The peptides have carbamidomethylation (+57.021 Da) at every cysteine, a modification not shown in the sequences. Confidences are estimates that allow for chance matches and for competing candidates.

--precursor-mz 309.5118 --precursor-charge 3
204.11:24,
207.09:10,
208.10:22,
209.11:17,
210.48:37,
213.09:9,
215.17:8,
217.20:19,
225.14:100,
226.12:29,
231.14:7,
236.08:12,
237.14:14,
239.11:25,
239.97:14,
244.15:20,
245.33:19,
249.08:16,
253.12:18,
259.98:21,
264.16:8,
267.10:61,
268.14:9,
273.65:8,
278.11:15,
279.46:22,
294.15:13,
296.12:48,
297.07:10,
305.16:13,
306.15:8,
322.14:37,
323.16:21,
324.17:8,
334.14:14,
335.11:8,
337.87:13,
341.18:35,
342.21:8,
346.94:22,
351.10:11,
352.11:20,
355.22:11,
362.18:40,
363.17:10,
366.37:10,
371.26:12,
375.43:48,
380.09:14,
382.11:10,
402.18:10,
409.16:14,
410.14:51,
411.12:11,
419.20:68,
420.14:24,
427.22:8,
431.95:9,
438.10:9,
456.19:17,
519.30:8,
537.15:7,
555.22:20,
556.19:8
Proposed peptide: HEIKPFR
Certainty: 75%
Explained peaks: 239.11 a2, 264.16 y6+++, 267.10 b2, 322.14 y2, 362.18 b3-H2O, 363.17 b3-H2O iso1, 380.09 b3, 419.20 y3, 420.14 y3 iso1

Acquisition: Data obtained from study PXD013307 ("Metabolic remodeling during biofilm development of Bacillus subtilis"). Biological source: Bacillus subtilis subsp. subtilis NCIB 3610 = ATCC 6051 = DSM 10. Conditions of this sample: strain: NCIB 3610; material: pellicle biofilm cells; time: 32 h. Digestion of the proteins employed trypsin. Tandem mass spectra were obtained by HCD. Fragment tolerance: 0.5 m/z.